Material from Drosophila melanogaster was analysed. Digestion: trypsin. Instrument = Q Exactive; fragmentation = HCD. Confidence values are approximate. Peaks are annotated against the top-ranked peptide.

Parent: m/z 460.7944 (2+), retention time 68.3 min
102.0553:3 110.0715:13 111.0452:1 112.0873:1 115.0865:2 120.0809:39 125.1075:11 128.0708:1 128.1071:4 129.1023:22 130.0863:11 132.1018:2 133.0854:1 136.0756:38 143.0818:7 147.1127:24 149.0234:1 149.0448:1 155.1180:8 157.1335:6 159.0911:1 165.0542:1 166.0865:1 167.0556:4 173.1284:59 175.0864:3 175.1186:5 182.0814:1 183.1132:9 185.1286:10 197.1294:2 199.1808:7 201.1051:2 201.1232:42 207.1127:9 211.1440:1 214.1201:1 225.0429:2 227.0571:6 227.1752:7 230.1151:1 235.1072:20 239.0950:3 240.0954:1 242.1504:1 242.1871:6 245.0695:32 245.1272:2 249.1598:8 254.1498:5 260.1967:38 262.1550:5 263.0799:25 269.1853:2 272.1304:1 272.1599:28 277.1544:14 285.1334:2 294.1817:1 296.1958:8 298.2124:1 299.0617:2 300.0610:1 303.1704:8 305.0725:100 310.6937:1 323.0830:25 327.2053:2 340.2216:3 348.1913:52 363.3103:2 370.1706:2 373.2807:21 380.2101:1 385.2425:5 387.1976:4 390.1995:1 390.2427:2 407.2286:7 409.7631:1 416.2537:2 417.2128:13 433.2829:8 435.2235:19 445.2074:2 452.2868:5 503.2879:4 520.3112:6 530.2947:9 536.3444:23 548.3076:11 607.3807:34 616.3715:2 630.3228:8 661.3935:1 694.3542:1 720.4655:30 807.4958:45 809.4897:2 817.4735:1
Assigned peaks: 147.1127 [y1] | 260.1967 [y2] | 373.2807 [y3] | 536.3444 [y4] | 607.3807 [y5] | 720.4655 [y6] | 807.4958 [y7] | 201.1232 [b2] | 385.2425 [b4] | 548.3076 [b5] | 661.3935 [b6] | 129.1023 [y1-H2O] | 130.0863 [y1-NH3] | 242.1871 [y2-H2O] | 183.1132 [b2-H2O] | 296.1958 [b3-H2O] | 530.2947 [b5-H2O] | 173.1284 [a2] | 520.3112 [a5] | 254.1498 [int SLA-H2O] | 272.1599 [int SLA] | 348.1913 [int LAY] | 435.2235 [int SLAY] | 136.0756 [immonium Y]
Proposed sequence: LSLAYLLK (0.99)
Modified residues: none
Molecular formula: C45H77N9O11
Matched intensity: 52%
Protein: Exosome complex component 10 homolog (Rrp6, Q9VFF3)
Location: 384-391
Protein's organism: Drosophila melanogaster
Observed mass: 919.574 Da
Order taken from the database: none